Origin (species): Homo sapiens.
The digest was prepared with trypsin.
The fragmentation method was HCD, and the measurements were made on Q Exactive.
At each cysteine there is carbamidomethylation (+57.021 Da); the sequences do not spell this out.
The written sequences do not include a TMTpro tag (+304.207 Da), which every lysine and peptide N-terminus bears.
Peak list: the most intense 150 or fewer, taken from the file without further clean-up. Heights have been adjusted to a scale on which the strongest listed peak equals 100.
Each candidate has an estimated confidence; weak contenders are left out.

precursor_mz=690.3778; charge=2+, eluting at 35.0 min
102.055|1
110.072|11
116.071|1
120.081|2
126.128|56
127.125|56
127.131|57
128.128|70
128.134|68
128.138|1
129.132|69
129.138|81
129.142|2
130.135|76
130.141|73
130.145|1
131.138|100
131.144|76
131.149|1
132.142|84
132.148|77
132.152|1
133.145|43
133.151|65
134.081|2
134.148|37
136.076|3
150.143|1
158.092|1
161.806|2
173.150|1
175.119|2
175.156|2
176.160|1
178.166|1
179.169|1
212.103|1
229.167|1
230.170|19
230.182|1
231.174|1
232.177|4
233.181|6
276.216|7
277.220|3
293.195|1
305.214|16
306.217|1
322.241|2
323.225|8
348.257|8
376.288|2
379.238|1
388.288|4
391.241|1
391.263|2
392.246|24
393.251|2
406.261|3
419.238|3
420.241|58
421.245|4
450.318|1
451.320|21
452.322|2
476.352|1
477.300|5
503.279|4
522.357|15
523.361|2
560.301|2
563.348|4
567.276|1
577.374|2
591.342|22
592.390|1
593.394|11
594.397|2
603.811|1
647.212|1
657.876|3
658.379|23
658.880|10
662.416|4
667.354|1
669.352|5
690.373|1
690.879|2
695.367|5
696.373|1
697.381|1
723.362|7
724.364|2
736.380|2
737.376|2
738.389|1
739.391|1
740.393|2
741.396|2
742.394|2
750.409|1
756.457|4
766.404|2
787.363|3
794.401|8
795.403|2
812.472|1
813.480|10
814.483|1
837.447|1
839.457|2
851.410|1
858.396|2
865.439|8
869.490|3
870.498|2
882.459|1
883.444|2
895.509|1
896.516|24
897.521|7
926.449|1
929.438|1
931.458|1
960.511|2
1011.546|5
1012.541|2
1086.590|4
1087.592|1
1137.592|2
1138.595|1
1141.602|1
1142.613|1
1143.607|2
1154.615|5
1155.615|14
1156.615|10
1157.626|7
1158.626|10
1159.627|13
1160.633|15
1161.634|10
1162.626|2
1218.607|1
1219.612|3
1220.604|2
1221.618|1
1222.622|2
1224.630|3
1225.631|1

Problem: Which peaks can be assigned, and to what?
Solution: [(451.320, "y1+ +K"), (522.357, "y2+ +A"), (593.394, "y3+ +A"), (756.457, "y4+ +Y"), (813.480, "y5+ +G"), (960.511, "y6+ +M[Oxidation]"), (420.241, "b1+ +N[Deamidated]"), (567.276, "b2+ +M[Oxidation]"), (787.363, "b4+ +GY"), (858.396, "b5+ +A"), (929.438, "b6+ +A"), (896.516, "y6-CH4SO+"), (503.279, "b2-CH4SO+"), (560.301, "b3-CH4SO+"), (723.362, "b4-CH4SO+"), (794.401, "b5-CH4SO+"), (865.439, "b6-CH4SO+"), (392.246, "a1+"), (658.379, "precursor-CH4SO++"), (690.373, "precursor++"), (136.076, "Imm-Y"), (305.214, "tag ion"), (126.128, "reporter"), (127.125, "reporter"), (127.131, "reporter"), (128.128, "reporter"), (128.134, "reporter"), (128.138, "reporter"), (129.132, "reporter"), (129.138, "reporter"), (129.142, "reporter"), (130.135, "reporter"), (130.141, "reporter"), (130.145, "reporter"), (131.138, "reporter"), (131.144, "reporter"), (131.149, "reporter"), (132.142, "reporter"), (132.148, "reporter"), (132.152, "reporter"), (133.145, "reporter"), (133.151, "reporter"), (134.148, "reporter"), (306.217, "tag ion 13C"), (393.251, "a1+ 13C"), (421.245, "b1+ 13C"), (452.322, "y1+ 13C"), (523.361, "y2+ 13C"), (594.397, "y3+ 13C"), (658.880, "precursor-CH4SO++ 13C"), (690.879, "precursor++ 13C"), (724.364, "b4-CH4SO+ 13C"), (795.403, "b5-CH4SO+ 13C"), (814.483, "y5+ 13C"), (897.521, "y6-CH4SO+ 13C")]

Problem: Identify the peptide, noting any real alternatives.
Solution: N[Deamidated]M[Oxidation]GYAAK
Confidence in the match: 99%

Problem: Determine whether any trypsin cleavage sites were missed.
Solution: None present.

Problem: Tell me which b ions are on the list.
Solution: b1, b2, b4, b5 and b6.

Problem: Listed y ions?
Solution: y1, y2, y3, y4, y5 and y6.